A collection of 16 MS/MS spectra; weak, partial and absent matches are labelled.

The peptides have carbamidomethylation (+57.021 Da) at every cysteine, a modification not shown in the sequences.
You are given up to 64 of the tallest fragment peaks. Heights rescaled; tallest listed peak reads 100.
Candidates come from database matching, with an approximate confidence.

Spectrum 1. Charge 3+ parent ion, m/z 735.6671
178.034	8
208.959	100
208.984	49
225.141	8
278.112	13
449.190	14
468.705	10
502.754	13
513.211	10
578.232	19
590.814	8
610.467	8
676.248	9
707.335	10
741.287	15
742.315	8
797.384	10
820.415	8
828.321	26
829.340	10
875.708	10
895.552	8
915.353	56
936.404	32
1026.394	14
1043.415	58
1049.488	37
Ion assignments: y3 (449.190); y4 (578.232); y5 (741.287); y6 (828.321); y7 (915.353); y8 (1043.415); b2 (278.112); b6 (707.335); b8 (936.404); b8²⁺ (468.705); b9 (1049.488); y8-NH3 (1026.394); y8-H2O²⁺ (513.211)
Possible peptides:
1. YNVDKSNN(deam)IIQSSYENCR: tentative, 60%
2. YNVDKSN(deam)NIIQSSYENCR: speculative, 35%
Observed mass: 2203.979 Da

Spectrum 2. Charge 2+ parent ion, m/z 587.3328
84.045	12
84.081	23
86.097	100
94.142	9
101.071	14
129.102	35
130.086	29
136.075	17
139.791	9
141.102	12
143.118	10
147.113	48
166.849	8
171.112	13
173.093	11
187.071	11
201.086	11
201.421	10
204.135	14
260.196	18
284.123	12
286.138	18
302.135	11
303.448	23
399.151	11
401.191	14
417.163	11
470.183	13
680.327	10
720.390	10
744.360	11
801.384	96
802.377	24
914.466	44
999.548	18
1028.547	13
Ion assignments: no assignments
Possible peptides: unassigned
Observed mass: 1172.651 Da

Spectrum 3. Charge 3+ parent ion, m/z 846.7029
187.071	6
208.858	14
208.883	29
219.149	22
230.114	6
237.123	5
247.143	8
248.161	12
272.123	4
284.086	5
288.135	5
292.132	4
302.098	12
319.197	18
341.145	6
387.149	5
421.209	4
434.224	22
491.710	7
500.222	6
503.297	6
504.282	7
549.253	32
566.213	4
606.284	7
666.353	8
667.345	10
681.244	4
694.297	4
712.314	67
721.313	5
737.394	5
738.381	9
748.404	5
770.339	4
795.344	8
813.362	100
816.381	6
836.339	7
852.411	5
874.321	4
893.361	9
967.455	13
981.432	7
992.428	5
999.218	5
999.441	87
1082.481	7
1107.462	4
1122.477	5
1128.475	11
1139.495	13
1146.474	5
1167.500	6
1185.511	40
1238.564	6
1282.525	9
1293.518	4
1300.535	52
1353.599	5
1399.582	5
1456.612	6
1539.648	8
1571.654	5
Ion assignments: y2 (248.161); y3 (319.197); y4 (434.224); y5 (549.253); y6 (712.314); y7 (813.362); y8 (999.441); y8²⁺ (500.222); y9 (1128.475); y10 (1185.511); y11 (1300.535); y12 (1399.582); y13 (1456.612); y14 (1571.654); y20²⁺ (1146.474); b2 (247.143); b4 (504.282); b5 (667.345); b6 (738.381); b7 (852.411); b8 (967.455); b9 (1082.481); b10 (1139.495); b11 (1238.564); b12 (1353.599); b14 (1539.648); b14²⁺ (770.339); y6-H2O (694.297); y7-H2O (795.344); y8-H2O (981.432); y8-NH3²⁺ (491.710); y10-H2O (1167.500); y11-H2O (1282.525); b10-NH3 (1122.477); a2 (219.149); int(GE) (187.071); int(N(deam)GV) (272.123); int(DGE-H2O) (284.086); int(WT) (288.135); int(DGE) (302.098); int(DN(deam)GV) (387.149); int(KQ(deam)Y) (421.209)
Possible peptides:
1. VFKQ(deam)YANDN(deam)GVDGEWTYDDATK: tentative, 55%
2. VFKQYAN(deam)DN(deam)GVDGEWTYDDATK: tentative, 40%
Observed mass: 2537.087 Da

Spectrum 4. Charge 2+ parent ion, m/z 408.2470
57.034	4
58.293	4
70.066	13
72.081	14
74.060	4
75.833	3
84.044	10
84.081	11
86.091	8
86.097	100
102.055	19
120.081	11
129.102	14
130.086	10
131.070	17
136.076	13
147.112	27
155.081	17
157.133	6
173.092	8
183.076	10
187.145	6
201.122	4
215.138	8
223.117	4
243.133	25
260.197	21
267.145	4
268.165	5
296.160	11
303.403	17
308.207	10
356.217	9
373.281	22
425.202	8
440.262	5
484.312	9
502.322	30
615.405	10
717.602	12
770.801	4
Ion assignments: y1 (147.112); y2 (260.197); y3 (373.281); y4 (502.322); y1-H2O (129.102); y1-NH3 (130.086); y4-H2O (484.312); b3-H2O (296.160); b4-H2O (425.202); int(EL-CO) (215.138); int(EL) (243.133); int(ELI) (356.217); imm(V) (72.081); imm(E-H2O) (84.044); imm(K-NH3) (84.081); imm(L/I) (86.097); imm(E) (102.055)
Possible peptides:
1. VN(deam)VELIK: good, 95%
Precursor mass error: -0.7 ppm | Observed mass: 814.479 Da

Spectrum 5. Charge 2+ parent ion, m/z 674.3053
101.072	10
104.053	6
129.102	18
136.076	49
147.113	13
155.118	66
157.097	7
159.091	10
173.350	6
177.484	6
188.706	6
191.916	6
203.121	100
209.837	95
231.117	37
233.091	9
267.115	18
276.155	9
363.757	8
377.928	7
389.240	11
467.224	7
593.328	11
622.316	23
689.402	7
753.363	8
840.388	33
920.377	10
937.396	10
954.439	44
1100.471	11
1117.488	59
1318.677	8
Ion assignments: y1 (147.113); y2 (276.155); y3 (389.240); y5 (593.328); y6 (753.363); y7 (840.388); y8 (954.439); y9 (1117.488); b2 (231.117); y1-H2O (129.102); y8-NH3 (937.396); y9-NH3 (1100.471); a2 (203.121); imm(M) (104.053); imm(Y) (136.076)
Possible peptides:
1. VMYNSCGFLEK: firm, 99%
Precursor mass error: -2.9 ppm | Observed mass: 1346.596 Da

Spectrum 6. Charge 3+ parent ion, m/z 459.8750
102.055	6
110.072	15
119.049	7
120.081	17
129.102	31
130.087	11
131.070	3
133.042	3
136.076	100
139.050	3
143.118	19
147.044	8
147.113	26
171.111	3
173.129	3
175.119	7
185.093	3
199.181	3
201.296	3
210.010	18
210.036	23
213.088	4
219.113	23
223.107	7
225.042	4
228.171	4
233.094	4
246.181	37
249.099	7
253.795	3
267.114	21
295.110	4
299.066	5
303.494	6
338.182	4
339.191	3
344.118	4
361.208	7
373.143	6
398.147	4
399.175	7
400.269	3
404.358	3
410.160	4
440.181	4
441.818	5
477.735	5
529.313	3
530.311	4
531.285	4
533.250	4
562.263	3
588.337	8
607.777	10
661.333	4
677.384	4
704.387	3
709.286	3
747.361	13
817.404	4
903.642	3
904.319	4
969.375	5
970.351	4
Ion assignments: y1 (147.113); y2 (246.181); y3 (361.208); y5 (588.337); y7 (817.404); y8²⁺ (477.735); y10²⁺ (607.777); b2 (295.110); b7 (904.319); y1-H2O (129.102); y1-NH3 (130.087); y2-H2O (228.171); y9-H2O²⁺ (533.250); a2 (267.114); int(NN(deam)N) (344.118); int(MEH) (398.147); imm(E) (102.055); imm(H) (110.072); imm(Y) (136.076)
Possible peptides:
1. YMEHNN(deam)NIDVK: tentative, 50%
2. YMEHN(deam)NNIDVK: tentative, 45%
Observed mass: 1376.603 Da

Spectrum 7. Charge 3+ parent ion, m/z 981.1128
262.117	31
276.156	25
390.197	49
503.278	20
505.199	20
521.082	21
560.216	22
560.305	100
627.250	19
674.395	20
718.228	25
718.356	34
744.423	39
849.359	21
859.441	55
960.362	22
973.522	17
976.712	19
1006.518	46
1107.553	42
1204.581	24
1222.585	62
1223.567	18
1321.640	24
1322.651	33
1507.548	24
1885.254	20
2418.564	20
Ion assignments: y2 (276.156); y3 (390.197); y4 (503.278); y5 (560.305); y7 (744.423); y8 (859.441); y9 (1006.518); y10 (1107.553); y11 (1222.585); y12 (1321.640); b2 (262.117); b4 (505.199); b13 (1507.548); y11-H2O (1204.581); b6-NH3 (718.228); b8-NH3 (960.362); y12+i (1322.651)
Possible peptides:
1. FNNEN(deam)DIEGNTEEIVDTFDALGLNEK: tentative, 55%
2. FNNENDIEGN(deam)TEEIVDTFDALGLNEK: speculative, 25%
3. FNN(deam)ENDIEGNTEEIVDTFDALGLNEK: speculative, 15%
Observed mass: 2940.317 Da

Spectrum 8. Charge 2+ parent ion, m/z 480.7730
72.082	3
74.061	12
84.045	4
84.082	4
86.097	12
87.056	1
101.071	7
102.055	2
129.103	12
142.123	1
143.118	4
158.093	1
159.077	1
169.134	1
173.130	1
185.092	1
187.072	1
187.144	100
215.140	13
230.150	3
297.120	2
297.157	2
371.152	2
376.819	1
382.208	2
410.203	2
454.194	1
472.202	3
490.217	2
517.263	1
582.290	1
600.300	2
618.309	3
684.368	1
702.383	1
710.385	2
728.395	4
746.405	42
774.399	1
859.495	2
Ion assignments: no assignments
Possible peptides: unknown
Observed mass: 959.531 Da

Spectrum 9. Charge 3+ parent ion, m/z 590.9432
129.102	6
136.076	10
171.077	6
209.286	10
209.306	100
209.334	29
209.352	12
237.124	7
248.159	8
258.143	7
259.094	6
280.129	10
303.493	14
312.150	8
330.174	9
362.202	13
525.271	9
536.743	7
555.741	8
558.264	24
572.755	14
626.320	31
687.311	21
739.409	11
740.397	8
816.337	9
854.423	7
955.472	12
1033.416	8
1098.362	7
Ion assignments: no assignments
Possible peptides: no reliable match
Observed mass: 1769.808 Da

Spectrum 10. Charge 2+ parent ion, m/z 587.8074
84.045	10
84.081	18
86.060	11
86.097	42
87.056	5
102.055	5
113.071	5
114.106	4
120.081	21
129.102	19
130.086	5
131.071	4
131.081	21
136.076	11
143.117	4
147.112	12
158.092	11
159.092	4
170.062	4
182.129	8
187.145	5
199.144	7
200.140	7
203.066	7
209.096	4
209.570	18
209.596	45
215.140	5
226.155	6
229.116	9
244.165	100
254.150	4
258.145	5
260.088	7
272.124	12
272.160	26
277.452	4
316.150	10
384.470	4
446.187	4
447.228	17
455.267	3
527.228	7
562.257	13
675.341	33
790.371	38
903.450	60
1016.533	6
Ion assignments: no assignments
Possible peptides: no peptide assigned
Observed mass: 1173.600 Da

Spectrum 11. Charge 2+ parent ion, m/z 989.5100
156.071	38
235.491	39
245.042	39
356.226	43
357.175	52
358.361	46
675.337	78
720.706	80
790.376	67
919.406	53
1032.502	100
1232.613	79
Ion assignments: no assignments
Possible peptides: no reliable match
Observed mass: 1977.005 Da

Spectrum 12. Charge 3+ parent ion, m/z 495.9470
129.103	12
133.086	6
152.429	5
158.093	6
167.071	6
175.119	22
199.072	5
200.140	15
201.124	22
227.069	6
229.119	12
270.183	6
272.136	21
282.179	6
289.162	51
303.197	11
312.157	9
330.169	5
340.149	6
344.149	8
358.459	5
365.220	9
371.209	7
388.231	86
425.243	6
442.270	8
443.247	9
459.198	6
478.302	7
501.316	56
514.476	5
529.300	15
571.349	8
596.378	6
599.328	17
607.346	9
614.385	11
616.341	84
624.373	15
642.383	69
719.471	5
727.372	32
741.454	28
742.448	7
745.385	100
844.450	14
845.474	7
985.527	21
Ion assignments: no assignments
Possible peptides: no confident match
Observed mass: 1484.819 Da

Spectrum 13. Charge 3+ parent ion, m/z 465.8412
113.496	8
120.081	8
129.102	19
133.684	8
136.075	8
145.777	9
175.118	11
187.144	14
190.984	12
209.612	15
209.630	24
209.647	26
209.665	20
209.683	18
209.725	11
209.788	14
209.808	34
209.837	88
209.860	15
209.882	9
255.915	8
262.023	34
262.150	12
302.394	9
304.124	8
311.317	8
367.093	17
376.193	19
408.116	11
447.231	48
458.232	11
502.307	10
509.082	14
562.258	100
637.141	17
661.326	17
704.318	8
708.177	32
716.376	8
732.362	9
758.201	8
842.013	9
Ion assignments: no assignments
Possible peptides: no reliable match
Observed mass: 1394.502 Da

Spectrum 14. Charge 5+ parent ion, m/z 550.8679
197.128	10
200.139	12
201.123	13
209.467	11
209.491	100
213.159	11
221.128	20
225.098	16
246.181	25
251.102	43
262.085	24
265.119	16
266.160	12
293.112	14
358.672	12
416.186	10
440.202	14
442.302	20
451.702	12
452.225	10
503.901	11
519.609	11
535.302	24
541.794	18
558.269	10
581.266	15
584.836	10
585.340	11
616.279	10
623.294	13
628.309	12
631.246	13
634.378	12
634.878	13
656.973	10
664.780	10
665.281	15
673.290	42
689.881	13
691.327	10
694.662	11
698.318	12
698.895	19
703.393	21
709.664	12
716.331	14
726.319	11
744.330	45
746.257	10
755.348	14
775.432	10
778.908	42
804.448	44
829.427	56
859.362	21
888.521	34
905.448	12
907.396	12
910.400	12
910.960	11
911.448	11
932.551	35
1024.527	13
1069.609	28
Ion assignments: y2 (246.181); y4 (442.302); y7 (703.393); y8 (804.448); y9 (932.551); y10 (1069.609); y10²⁺ (535.302); y11²⁺ (584.836); y12²⁺ (634.378); y13²⁺ (698.895); y14²⁺ (778.908); y14³⁺ (519.609); y15²⁺ (829.427); y16²⁺ (910.960); y18²⁺ (1024.527); y13-H2O²⁺ (689.881); int(SHNL) (452.225); y11²⁺+i (585.340); y12²⁺+i (634.878); y16²⁺+i (911.448)
Possible peptides:
1. ADYESHNLYTCEVVHKTSSSPVVK: firm, 99%
Precursor mass error: +0.5 ppm | Observed mass: 2749.303 Da

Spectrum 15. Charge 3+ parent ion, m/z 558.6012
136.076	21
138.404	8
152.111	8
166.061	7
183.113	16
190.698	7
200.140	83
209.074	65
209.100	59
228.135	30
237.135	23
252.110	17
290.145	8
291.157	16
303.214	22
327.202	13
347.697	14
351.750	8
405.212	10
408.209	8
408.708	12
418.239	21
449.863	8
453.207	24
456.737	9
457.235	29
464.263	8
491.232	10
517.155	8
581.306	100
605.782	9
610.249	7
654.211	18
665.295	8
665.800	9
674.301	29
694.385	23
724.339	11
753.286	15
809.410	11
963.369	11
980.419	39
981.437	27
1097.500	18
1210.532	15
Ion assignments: y2 (303.214); y2²⁺ (152.111); y3 (418.239); y4 (581.306); y4²⁺ (291.157); y5 (694.385); y5²⁺ (347.697); y6 (809.410); y6²⁺ (405.212); y8²⁺ (491.232); y10 (1210.532); y10²⁺ (605.782); y11²⁺ (674.301); y11³⁺ (449.863); b2 (228.135); b3 (327.202); b4 (464.263); b9 (980.419); y11-H2O²⁺ (665.295); y11-NH3²⁺ (665.800); b9-NH3 (963.369); a2 (200.140); int(VH) (237.135); int(HN) (252.110); imm(Y) (136.076); b9+i (981.437)
Possible peptides:
1. NLVHNN(deam)GDDIYDRK: good, 85%
2. NLVHN(deam)NGDDIYDRK: speculative, 10%
Precursor mass error: +0.8 ppm | Observed mass: 1672.782 Da

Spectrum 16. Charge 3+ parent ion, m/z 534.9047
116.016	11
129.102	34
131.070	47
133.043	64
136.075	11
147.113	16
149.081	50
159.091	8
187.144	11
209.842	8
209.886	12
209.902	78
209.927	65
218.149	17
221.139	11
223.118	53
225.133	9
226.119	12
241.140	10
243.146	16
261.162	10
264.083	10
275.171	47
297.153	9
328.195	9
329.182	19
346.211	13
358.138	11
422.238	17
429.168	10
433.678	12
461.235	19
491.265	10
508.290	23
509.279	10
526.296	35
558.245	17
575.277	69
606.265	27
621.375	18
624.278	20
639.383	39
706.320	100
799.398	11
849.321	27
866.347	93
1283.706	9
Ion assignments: y1 (147.113); y2 (218.149); y3 (346.211); y4 (461.235); y5 (575.277); y6 (706.320); y7 (866.347); y7²⁺ (433.678); b2 (243.146); b5 (624.278); y1-H2O (129.102); y3-H2O (328.195); y3-NH3 (329.182); y5-NH3 (558.245); y7-NH3 (849.321); b2-H2O (225.133); b2-NH3 (226.119); b5-H3PO4 (526.296); b5-H2O (606.265); b6-H3PO4 (639.383); int(NDQ) (358.138); int(NDQA) (429.168); imm(C(cam)) (133.043)
Possible peptides:
1. NKS(ph)LTICMNDQAK: good, 95%
Precursor mass error: -1.3 ppm | Observed mass: 1601.692 Da

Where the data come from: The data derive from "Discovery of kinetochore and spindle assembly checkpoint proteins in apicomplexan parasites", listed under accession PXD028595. Sample: Plasmodium berghei anka. The study seeks kinetochore and spindle assembly checkpoint proteins in apicomplexan parasites, which lack most canonical kinetochore components. Tagged candidate proteins in Plasmodium berghei were immunoprecipitated and their interacting partners identified by LC-MS/MS, leading to nine new apicomplexan kinetochore proteins. On-bead reduction (DTE), alkylation (iodoacetamide) and overnight trypsin digestion in urea/ammonium bicarbonate, C18 desalting; nanoLC (Easy nLC 1000, 25 cm C18, 90 min) on Q Exactive HF, data-dependent HCD top 20. Spectra were acquired on Q Exactive HF.